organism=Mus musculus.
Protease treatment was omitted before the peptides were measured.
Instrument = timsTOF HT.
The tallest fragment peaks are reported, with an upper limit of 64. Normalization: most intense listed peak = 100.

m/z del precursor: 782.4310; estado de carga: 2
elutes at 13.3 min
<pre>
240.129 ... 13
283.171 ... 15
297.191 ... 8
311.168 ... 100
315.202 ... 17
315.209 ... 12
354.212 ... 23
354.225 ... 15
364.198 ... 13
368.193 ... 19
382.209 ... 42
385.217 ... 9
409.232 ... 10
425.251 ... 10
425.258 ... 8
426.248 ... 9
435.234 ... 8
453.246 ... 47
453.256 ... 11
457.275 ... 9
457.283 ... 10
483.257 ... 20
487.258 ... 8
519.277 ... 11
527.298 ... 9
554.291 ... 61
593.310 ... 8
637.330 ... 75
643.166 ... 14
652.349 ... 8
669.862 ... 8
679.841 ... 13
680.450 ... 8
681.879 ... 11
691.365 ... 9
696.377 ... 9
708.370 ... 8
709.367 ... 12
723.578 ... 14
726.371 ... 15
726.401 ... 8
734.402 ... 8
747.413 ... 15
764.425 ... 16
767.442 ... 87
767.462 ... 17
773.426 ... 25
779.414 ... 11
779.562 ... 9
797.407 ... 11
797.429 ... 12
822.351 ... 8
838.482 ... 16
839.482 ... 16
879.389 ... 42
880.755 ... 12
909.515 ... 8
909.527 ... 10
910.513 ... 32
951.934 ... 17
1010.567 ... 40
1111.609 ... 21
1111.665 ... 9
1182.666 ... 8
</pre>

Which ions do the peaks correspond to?
y3 at 315.202 | y5 at 457.275 | y9 at 767.442 | y10 at 838.482 | y11 at 909.515 | y12 at 1010.567 | y13 at 1111.609 | y14 at 1182.666 | b4 at 311.168 | b5 at 382.209 | b6 at 453.246 | b7 at 554.291 | b9 at 726.371 | b10 at 797.407 | y3-H2O at 297.191 | b5-H2O at 364.198 | b6-H2O at 435.234 | b8-H2O at 637.330 | b9-H2O at 708.370 | b10-H2O at 779.414 | a5 at 354.212 | a6 at 425.251 | precursor-H2O^2 at 773.426 | int PAAAAT at 483.257 | y10+i at 839.482

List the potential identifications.
APAAAATTAAPAAAAAPAK
Reliability: firm, 99%

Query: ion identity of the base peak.
The ion observed at m/z 311.168 is b4. It represents the first 4 residues (APAA), charge 1+.

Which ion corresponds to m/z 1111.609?
m/z 1111.609 is identified as y13, representing the last 13 residues (TTAAPAAAAAPAK), charge 1+.

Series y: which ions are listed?
y3, y5, y9, y10, y11, y12, y13 and y14.

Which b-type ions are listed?
b4, b5, b6, b7, b9 and b10.